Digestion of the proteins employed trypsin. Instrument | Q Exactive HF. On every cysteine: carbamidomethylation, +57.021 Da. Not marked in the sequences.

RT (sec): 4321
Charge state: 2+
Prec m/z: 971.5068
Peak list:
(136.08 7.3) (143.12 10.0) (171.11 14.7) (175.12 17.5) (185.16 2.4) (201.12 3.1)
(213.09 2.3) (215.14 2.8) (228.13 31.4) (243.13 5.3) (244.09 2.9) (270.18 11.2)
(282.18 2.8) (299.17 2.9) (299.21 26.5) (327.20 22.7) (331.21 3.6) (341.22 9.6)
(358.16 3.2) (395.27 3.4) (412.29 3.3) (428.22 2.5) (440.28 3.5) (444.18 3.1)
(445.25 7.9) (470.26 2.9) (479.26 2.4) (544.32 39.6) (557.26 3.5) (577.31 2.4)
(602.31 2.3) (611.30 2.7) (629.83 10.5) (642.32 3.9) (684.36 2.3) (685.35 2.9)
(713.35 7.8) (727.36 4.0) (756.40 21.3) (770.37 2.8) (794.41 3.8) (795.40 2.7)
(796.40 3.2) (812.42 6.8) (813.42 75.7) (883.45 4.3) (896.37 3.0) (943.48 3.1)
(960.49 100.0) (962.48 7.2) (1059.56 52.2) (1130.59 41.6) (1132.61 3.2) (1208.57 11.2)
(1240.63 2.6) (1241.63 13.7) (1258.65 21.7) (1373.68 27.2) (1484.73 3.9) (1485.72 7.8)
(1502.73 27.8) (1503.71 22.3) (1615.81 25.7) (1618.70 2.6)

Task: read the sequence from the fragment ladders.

The precursor ion at m/z 971.5068 carries charge 2+, so its neutral mass is 1940.999 Da.

y-ion ladder, read starting at the C-terminus, from H2O plus a proton (19.018):
y1 175.12: +156.10 = R
y ion 331.21: +156.09 = possibly R, or G + V
y ion 445.25: +114.04 = N
y ion 544.32: +99.07 = V
y ion 756.40: +212.08 = possibly D + P
y ion 813.42: +57.02 = G
y ion 960.49: +147.07 = F
y ion 1059.56: +99.07 = V
y ion 1130.59: +71.03 = A
y ion 1258.65: +128.06 = Q
y ion 1373.68: +115.03 = D
y ion 1502.73: +129.05 = E
y ion 1615.81: +113.08 = L/I
Interval from the last y ion to the full peptide (MH+): 326.20 = a gap (residues unknown)

The b ladder begins at 1.007 (a proton) and is read from the N-terminus:
b2 171.11: +170.10 = possibly A + V, or G + L/I
b3 228.13: +57.02 = G
b4 327.20: +99.07 = V
b5 440.28: +113.08 = L/I
b7 684.36: +244.08 = possibly D + E, or M(+15.99) + P
b8 812.42: +128.06 = Q
b9 883.45: +71.03 = A

What the steps support is <gap 170.10>GVLEDQAVFG<gap 212.08>VN<gap 156.09>R; they leave the rest open. Each L may be isoleucine.

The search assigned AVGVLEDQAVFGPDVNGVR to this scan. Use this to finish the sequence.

AV weighs 170.106, for the gap of 170.10.
PD weighs 212.080, for the gap of 212.08.
GV weighs 156.090, for the gap of 156.09.
Whole peptide: calculated 1940.996 Da, measured 1940.999.

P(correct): 0.99
Explained peaks: y1 (175.12) | y3 (331.21) | y4 (445.25) | y5 (544.32) | y7 (756.40) | y8 (813.42) | y9 (960.49) | y10 (1059.56) | y11 (1130.59) | y12 (1258.65) | y12++ (629.83) | y13 (1373.68) | y14 (1502.73) | y15 (1615.81) | b2 (171.11) | b3 (228.13) | b4 (327.20) | b5 (440.28) | b7 (684.36) | b8 (812.42) | b9 (883.45) | y4-NH3 (428.22) | y6-NH3 (642.32) | y8-NH3 (796.40) | y12-NH3 (1241.63) | b8-H2O (794.41) | b8-NH3 (795.40) | a2 (143.12) | a4 (299.21) | a5 (412.29) | int. PD (213.09) | int. LE-CO (215.14) | int. LE (243.13) | int. DQ (244.09) | int. GVL (270.18) | int. QAV (299.17) | int. LED (358.16) | int. EDQA (444.18)